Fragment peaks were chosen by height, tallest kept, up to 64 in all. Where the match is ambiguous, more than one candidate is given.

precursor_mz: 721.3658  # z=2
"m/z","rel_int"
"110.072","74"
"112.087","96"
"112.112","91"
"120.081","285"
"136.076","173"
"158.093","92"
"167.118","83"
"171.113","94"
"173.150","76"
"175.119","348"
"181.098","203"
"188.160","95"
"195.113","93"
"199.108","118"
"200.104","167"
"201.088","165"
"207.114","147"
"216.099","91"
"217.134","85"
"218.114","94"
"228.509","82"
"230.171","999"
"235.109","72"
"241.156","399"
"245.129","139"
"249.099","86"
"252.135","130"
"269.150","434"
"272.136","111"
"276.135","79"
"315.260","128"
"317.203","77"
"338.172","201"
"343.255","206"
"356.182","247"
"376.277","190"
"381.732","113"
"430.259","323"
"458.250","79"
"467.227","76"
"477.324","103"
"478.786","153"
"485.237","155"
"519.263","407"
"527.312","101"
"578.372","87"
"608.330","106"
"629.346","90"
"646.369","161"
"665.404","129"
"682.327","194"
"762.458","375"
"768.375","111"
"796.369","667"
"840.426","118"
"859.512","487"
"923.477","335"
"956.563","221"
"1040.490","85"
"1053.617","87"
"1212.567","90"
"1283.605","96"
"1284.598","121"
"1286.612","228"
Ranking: {"(tmt)-SSDYNPFLNR": "99%"}
Calculated monoisotopic mass: 1440.7200 Da
Explained intensity: 37%
Bonds covered: 6 of 9
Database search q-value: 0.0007
Protein match: Very-long-chain enoyl-CoA reductase (TSC13, Q99190)
Location: 119-128
Organism: Saccharomyces cerevisiae
Neutral mass: 1440.717 Da
Order not shown by the fragments: S2-D3, P6-F7, L8-N9
Peak assignments:
- whole tag, 230.171
- b5, 796.369
- b3, 519.263
- y1, 175.119
- y7, 923.477
- Imm-F, 120.081
- b4, 682.327
- Imm-Y, 136.076
- y5, 646.369
- a5, 768.375
- y2-NH3, 272.136
- Imm-R-NH3, 112.087
- y1-NH3, 158.093
- y5-NH3, 629.346
- b7, 1040.490
- b1, 317.203

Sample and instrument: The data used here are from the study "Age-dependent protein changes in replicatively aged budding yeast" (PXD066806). Sample organism: Saccharomyces cerevisiae. Recorded for this sample: strain: BY4743 (diploid); material: isolated nuclei. The digestion used trypsin. Spectra from Q Exactive.